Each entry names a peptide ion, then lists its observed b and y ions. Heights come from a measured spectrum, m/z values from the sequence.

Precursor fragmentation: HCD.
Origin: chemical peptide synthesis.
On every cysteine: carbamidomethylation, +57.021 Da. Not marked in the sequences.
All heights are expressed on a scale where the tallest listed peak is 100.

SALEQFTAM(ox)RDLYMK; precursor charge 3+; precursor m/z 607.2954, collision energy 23
147.113 | 1 = y1
159.076 | 25 = b2
272.160 | 13 = b3
401.203 | 8 = b4
522.254 | 5 = y8 2+
572.778 | 7 = y9 2+
646.312 | 24 = y10 2+
710.342 | 54 = y11 2+
774.863 | 85 = y12 2+
831.405 | 100 = y13 2+
866.923 | 2 = y14 2+

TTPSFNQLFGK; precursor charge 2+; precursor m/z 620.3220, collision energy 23
147.113 | 1 = y1
203.103 | 10 = b2
204.134 | 2 = y2
351.203 | 1 = y3
464.287 | 1 = y4
519.274 | 100 = y9 2+
569.798 | 2 = y10 2+
706.388 | 1 = y6
853.457 | 1 = y7
940.489 | 1 = y8
1037.542 | 13 = y9

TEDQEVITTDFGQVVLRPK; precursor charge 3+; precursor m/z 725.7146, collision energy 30
147.113 | 3 = y1
231.098 | 100 = b2
244.166 | 28 = y2
306.713 | 1 = y5 2+
346.124 | 34 = b3
400.267 | 34 = y3
448.787 | 4 = y8 2+
474.183 | 14 = b4
513.351 | 41 = y4
522.322 | 18 = y9 2+
579.835 | 9 = y10 2+
603.226 | 20 = b5
612.419 | 64 = y5
630.359 | 23 = y11 2+
680.883 | 72 = y12 2+
702.294 | 16 = b6
711.488 | 44 = y6
737.425 | 91 = y13 2+
786.959 | 64 = y14 2+
815.378 | 7 = b7
839.546 | 14 = y7
851.480 | 54 = y15 2+
896.568 | 55 = y8
915.510 | 25 = y16 2+
973.023 | 69 = y17 2+
1037.544 | 5 = y18 2+
1043.636 | 36 = y9
1158.663 | 29 = y10
1259.711 | 29 = y11
1360.758 | 51 = y12
1473.842 | 21 = y13
1572.911 | 2 = y14

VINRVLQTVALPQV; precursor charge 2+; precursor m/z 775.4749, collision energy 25
213.160 | 1 = b2
246.145 | 2 = y2
343.198 | 100 = y3
412.261 | 1 = b7 2+
456.282 | 7 = y4
462.785 | 2 = b8 2+
483.304 | 1 = b4
512.319 | 3 = b9 2+
527.319 | 2 = y5
547.838 | 8 = b10 2+
582.372 | 1 = b5
604.380 | 2 = b11 2+
612.377 | 1 = y11 2+
626.387 | 1 = y6
652.906 | 1 = b12 2+
695.456 | 1 = b6
716.935 | 1 = b13 2+
727.435 | 1 = y7
823.515 | 2 = b7
855.493 | 1 = y8
924.562 | 2 = b8
1023.631 | 5 = b9
1094.668 | 8 = b10
1207.752 | 59 = b11
1337.790 | 1 = y12

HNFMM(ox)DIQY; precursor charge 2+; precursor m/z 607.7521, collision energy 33
182.081 | 33 = y1
252.109 | 19 = b2
265.613 | 2 = b4 2+
310.140 | 11 = y2
339.130 | 18 = b5 2+
396.644 | 11 = b6 2+
399.178 | 17 = b3
530.218 | 33 = b4
677.253 | 19 = b5
792.280 | 100 = b6
905.364 | 22 = b7
1033.423 | 4 = b8

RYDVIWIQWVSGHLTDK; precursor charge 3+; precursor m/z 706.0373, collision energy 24
147.113 | 11 = y1
262.140 | 7 = y2
363.187 | 10 = y3
379.196 | 7 = y7 2+
417.219 | 19 = b6 2+
428.730 | 10 = y8 2+
435.199 | 5 = b3
473.761 | 25 = b7 2+
476.271 | 7 = y4
521.769 | 27 = y9 2+
534.267 | 8 = b4
537.790 | 7 = b8 2+
585.799 | 17 = y10 2+
613.330 | 8 = y5
630.830 | 25 = b9 2+
642.341 | 10 = y11 2+
647.351 | 65 = b5
670.352 | 32 = y6
680.364 | 11 = b10 2+
723.880 | 4 = b11 2+
735.380 | 10 = y12 2+
757.384 | 100 = y7
820.920 | 7 = b13 2+
833.430 | 83 = b6
856.452 | 65 = y8
877.462 | 10 = b14 2+
927.986 | 6 = b15 2+
946.515 | 42 = b7
985.500 | 13 = b16 2+
1042.532 | 73 = y9
1074.573 | 58 = b8
1170.590 | 31 = y10
1260.652 | 9 = b9
1283.674 | 5 = y11
1359.721 | 5 = b10

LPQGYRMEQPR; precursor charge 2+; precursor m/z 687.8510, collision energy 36
175.119 | 94 = y1
211.144 | 18 = b2
272.172 | 53 = y2
339.203 | 6 = b3
400.230 | 67 = y3
518.753 | 6 = y8 2+
529.273 | 16 = y4
582.783 | 15 = y9 2+
631.309 | 100 = y10 2+
660.313 | 38 = y5
715.389 | 6 = b6
975.472 | 52 = b8
1103.530 | 46 = b9
1200.583 | 5 = b10